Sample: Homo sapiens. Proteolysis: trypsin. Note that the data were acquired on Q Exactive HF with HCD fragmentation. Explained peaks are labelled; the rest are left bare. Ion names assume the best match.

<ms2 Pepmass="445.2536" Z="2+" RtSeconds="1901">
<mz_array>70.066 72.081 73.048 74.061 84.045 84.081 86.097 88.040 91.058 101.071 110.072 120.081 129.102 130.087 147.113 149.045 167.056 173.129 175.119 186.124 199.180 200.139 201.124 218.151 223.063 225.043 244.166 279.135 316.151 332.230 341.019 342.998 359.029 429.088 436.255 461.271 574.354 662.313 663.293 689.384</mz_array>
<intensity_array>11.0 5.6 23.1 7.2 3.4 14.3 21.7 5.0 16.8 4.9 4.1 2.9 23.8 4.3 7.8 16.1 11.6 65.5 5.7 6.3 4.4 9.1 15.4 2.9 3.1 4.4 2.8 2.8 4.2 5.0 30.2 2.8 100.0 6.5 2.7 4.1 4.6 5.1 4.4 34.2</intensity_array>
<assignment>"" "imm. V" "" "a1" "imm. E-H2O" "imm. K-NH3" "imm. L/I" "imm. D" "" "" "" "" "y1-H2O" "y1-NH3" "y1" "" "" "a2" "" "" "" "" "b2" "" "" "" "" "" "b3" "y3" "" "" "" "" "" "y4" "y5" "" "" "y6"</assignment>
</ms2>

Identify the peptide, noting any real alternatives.
TVDIEGKK [0.99]

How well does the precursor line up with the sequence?
Referenced to the computed m/z of 445.2531, the error is +1.1 ppm.

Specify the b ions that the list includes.
b2 and b3.